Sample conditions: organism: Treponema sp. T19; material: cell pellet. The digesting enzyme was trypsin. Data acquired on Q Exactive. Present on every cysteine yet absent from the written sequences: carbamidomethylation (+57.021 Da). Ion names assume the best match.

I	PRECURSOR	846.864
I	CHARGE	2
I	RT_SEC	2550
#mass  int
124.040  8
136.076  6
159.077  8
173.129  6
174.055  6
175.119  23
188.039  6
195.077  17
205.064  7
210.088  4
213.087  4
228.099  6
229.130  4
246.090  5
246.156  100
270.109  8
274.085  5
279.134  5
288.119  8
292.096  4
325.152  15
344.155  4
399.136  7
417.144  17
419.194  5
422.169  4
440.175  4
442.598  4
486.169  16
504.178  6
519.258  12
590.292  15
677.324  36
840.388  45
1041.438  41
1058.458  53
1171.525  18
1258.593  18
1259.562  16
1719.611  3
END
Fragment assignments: y1 +R (175.119) | y2 +A (246.156) | y5 +SAD (519.258) | y6 +A (590.292) | y7 +S (677.324) | y8 +Y (840.388) | y9 +W[+31.9898] (1058.458) | b3 +ETG (288.119) | y2-NH3 (229.130) | y3-NH3 (344.155) | y9-NH3 (1041.438) | b2-H2O (213.087) | b3-H2O (270.109) | b4-H2O (417.144) | b5-H2O (504.178) | int. TG (159.077) | int. GM[+15.9949] (205.064) | int. GM[+15.9949]S-H2O (274.085) | int. GM[+15.9949]S (292.096) | int. SIW[+31.9898] (419.194) | immonium Y (136.076)
First choice: ETGM[+15.9949]SIW[+31.9898]YSASADAR 0.90
Mods: oxidation on M4 and dioxidation on W7 | Theoretical neutral mass: 1691.7097 Da | Intensity explained: 71% | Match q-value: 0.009 | Protein: KaiC-like domain-containing protein (HMPREF9195_00760, A0AA87NS20) | Neutral mass: 1691.713 Da | Stretches of unproven order: E1-G3, M4-I6, S11-D13